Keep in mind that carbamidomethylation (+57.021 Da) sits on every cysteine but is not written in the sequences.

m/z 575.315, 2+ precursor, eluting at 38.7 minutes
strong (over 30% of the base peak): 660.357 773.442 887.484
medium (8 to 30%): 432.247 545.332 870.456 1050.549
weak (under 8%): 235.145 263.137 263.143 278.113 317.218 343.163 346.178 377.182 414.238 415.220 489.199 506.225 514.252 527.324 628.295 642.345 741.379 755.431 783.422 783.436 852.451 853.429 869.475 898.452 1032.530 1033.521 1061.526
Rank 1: VYNLDIN(deam)GLK
Confidence in the match: confident, 99%
PTMs: deamidation on N7 | Molecular formula: C52H84N12O17 | Theoretical neutral mass: 1148.6077 Da | Bonds covered: 7 of 9 | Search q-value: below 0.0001 | Neutral mass: 1148.615 Da | Residues whose order the peaks leave open: G8-K10
Fragment ions:
887.484,y8
773.442,y7
660.357,y6
1050.549,y9
545.332,y5
432.247,y4
870.456,y8-NH3
317.218,y3
1033.521,y9-NH3
377.182,b3
869.475,y8-H2O
235.145,a2
642.345,y6-H2O
755.431,y7-H2O
343.163,int(NLD)
1032.530,y9-H2O
415.220,y4-NH3
506.225,int(YNLD)
414.238,y4-H2O
278.113,int(YN)
263.137,b2

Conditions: The specimen is from Chryseobacterium nematophagum. The sample: material: culture supernatant (secreted proteins); genotype: wild type; time: overnight culture; extract: TCA precipitation. enzyme=trypsin. Mass spectrometer: timsTOF HT.